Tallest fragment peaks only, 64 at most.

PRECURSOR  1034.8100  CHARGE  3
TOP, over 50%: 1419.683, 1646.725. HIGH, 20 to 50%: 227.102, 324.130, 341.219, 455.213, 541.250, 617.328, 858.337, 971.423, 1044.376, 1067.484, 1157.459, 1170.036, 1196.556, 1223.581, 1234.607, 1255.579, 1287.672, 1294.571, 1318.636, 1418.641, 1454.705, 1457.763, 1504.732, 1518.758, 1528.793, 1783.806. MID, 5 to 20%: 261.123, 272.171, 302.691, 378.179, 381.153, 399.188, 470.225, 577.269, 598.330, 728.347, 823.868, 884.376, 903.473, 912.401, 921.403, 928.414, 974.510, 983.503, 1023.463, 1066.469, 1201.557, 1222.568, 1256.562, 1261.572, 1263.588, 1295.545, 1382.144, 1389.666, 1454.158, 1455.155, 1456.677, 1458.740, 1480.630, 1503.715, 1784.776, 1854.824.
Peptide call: GHEGPVWQVAWAHPMYGNILASC(cam)SYDR with an M+1 precursor (fairly high, 90%)
Mods: carbamidomethylation on C23; Calculated monoisotopic mass: 3100.4072 Da; Cleavages seen: 13 of 26; Measured neutral mass: 3101.408 Da (M+1 peak); Residues the ladder does not order: G1-H2, P5-V6, Q8-W11, P14-M15, G17-I19, A21-S22, C23-R27
Identified fragments: 1646.725 = y14 | 324.130 = b3 | 1318.636 = b12 | 971.423 = y8 | 341.219 = int(NIL) | 1255.579 = y11 | 1783.806 = y15 | 1170.036 = y20 2+ | 858.337 = y7 | 1067.484 = y9-NH3 | 1418.641 = y12 | 1389.666 = y24 2+ | 1455.155 = b26-H2O 2+ | 381.153 = b4 | 823.868 = y14 2+ | 1454.158 = y25 2+ | 728.347 = b13 2+ | 1201.557 = b22 2+ | 1854.824 = y16 | 577.269 = b6

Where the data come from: Biological source: Homo sapiens. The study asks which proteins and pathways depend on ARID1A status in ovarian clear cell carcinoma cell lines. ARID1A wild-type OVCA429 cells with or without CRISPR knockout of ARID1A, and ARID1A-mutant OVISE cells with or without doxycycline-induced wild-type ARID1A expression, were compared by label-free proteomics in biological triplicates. Experimental condition: strain: OVISE; material: cultured cells; genotype: ARID1A mutant with tet-inducible wild-type ARID1A; treatment: doxycycline (ARID1A induction); dose: 1 µg/ml; time: 96 h; medium: RPMI 1640 with 10% fetal calf serum. Proteins were proteolysed with trypsin. MS2 fragmentation method: HCD.